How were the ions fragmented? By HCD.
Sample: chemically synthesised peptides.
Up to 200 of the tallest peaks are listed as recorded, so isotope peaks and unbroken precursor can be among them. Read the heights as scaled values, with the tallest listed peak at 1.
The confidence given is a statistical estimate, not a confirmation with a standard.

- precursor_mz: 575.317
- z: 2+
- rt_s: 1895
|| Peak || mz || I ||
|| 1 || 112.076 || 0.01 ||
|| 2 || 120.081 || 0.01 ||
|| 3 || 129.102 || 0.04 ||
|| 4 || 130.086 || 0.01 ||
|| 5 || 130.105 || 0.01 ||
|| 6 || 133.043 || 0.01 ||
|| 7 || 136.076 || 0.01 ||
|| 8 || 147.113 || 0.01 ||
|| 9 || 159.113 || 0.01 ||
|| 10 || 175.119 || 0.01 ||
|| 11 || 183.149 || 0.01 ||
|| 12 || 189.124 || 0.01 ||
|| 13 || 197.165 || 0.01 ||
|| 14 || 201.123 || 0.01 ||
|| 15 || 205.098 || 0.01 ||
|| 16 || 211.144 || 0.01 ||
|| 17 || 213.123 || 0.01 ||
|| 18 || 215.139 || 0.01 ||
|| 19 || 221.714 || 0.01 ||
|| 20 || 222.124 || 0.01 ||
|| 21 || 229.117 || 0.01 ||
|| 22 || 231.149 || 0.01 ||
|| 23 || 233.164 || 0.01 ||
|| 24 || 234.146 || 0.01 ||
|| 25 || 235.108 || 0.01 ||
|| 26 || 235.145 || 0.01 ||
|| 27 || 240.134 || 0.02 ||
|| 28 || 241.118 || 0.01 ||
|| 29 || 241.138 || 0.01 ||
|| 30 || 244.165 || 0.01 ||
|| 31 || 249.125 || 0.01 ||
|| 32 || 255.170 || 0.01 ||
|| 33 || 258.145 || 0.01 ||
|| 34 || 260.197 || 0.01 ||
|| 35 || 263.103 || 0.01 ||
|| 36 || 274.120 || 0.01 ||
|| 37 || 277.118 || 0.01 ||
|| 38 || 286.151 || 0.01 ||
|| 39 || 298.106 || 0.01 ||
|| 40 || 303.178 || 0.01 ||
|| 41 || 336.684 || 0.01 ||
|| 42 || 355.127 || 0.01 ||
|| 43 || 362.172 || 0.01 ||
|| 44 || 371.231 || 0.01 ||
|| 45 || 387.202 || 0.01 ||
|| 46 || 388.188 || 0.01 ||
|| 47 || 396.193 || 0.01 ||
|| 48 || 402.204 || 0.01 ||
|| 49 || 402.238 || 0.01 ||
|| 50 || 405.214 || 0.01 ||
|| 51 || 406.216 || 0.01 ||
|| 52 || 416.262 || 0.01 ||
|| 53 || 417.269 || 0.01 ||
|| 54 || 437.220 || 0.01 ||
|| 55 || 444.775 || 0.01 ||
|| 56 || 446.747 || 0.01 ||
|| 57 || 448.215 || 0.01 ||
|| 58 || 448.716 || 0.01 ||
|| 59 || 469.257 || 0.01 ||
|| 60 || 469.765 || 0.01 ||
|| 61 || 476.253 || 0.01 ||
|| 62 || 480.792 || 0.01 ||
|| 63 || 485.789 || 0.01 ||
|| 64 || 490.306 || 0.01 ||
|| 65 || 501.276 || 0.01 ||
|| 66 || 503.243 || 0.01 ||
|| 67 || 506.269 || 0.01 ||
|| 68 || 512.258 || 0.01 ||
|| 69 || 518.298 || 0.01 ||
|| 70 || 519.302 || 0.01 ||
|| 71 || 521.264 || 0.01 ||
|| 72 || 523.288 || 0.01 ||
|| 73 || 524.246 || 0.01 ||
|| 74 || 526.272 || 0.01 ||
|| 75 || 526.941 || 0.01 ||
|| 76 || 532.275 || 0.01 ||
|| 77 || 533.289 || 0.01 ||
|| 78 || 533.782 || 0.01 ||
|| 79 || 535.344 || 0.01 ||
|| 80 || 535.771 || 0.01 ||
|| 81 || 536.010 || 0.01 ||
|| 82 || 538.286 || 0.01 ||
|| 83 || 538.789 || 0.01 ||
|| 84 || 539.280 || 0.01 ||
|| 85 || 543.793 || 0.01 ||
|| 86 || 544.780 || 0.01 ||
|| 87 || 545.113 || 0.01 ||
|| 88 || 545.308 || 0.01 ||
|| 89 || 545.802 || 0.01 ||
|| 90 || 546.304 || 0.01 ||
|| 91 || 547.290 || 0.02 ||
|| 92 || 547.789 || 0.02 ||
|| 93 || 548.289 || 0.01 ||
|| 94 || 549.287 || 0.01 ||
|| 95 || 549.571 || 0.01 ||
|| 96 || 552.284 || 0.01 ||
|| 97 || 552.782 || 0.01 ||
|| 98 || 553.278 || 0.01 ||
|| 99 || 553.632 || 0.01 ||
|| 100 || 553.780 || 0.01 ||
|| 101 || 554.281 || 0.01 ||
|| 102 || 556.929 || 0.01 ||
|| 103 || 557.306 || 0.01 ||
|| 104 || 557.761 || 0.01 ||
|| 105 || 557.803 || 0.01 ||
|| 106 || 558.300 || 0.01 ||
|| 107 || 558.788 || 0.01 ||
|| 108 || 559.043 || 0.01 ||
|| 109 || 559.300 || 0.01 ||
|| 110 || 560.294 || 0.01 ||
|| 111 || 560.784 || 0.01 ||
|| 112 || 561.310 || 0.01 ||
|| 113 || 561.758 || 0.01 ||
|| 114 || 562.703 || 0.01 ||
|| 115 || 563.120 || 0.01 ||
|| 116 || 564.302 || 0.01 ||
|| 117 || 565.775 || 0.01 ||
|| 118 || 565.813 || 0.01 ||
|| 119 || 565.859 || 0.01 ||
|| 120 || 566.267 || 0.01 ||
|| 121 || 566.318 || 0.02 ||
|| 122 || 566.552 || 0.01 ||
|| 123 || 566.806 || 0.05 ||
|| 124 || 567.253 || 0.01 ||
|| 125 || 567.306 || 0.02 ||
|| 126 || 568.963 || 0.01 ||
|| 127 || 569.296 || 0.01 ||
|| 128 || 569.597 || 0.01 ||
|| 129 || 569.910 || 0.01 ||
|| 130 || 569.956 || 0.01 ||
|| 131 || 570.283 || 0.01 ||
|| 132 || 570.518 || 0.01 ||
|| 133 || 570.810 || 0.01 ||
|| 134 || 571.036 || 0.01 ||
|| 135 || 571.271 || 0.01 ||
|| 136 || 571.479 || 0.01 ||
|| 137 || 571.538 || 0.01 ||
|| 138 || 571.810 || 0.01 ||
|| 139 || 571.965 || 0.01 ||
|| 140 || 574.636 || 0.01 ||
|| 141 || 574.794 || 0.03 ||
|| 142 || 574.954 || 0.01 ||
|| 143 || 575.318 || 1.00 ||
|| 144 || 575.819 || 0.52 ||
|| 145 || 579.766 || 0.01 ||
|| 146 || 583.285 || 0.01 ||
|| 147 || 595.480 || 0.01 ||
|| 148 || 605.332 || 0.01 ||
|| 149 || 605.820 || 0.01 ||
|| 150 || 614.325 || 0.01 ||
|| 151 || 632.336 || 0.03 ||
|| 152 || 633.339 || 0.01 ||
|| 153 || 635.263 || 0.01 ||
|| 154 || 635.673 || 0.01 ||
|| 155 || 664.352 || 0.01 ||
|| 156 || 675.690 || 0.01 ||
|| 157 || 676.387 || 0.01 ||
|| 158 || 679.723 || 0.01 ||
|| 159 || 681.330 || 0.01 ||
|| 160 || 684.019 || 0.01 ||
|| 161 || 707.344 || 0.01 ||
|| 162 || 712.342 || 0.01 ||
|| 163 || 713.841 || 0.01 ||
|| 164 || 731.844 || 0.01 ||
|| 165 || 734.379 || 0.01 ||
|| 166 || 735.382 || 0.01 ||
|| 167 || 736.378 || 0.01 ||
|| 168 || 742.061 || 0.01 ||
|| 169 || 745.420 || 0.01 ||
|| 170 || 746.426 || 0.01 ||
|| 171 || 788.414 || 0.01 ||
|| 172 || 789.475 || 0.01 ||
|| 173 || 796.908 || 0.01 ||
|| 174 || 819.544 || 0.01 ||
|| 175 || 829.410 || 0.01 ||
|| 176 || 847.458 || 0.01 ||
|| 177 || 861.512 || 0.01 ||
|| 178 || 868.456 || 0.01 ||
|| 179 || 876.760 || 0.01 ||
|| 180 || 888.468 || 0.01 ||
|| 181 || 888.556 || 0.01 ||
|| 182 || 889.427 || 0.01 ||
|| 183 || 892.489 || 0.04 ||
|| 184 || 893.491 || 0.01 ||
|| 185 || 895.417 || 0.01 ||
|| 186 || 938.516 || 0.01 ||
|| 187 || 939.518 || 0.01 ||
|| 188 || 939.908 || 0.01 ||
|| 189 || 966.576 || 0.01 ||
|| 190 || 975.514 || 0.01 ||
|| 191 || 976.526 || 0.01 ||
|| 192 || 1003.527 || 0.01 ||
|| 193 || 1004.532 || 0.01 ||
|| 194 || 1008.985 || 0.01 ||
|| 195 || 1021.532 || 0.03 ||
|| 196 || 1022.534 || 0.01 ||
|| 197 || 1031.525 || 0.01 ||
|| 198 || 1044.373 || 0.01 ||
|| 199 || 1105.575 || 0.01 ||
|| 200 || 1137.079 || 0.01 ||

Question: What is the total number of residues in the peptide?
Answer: Length: 9 residues.

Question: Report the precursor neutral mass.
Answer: 1148.619 Da, where the mass equals 2 times (m/z − 1.00728).

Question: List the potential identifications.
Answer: KEFLSELQR
Match confidence: 0.99

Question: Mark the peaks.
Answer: 175.119: y1, 303.178: y2, 416.262: y3, 545.308: y4, 632.336: y5, 745.420: y6, 892.489: y7, 446.747: y7^2, 1021.532: y8, 258.145: b2, 405.214: b3, 518.298: b4, 605.332: b5, 734.379: b6, 847.458: b7, 975.514: b8, 286.151: y2-NH3, 614.325: y5-H2O, 1003.527: y8-H2O, 240.134: b2-H2O, 241.118: b2-NH3, 387.202: b3-H2O, 388.188: b3-NH3, 501.276: b4-NH3, 490.306: a4, 566.318: prec-H2O^2, 566.806: prec-NH3^2, 575.318: prec^2, 201.123: LS internal, 249.125: EF-CO internal, 277.118: EF internal, 120.081: imm. F, 241.138: b2-H2O M+1, 406.216: b3 M+1, 417.269: y3 M+1, 519.302: b4 M+1, 567.306: prec-NH3^2 M+1, 575.819: prec^2 M+1, 633.339: y5 M+1, 735.382: b6 M+1, 736.378: b6 M+2, 746.426: y6 M+1, 893.491: y7 M+1, 976.526: b8 M+1, 1004.532: y8-H2O M+1, 1022.534: y8 M+1

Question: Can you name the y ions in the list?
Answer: y1, y2, y3, y4, y5, y6, y7 and y8.

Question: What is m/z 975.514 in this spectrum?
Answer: What appears at m/z 975.514 is b8, namely the first 8 residues (KEFLSELQ), charge 1+.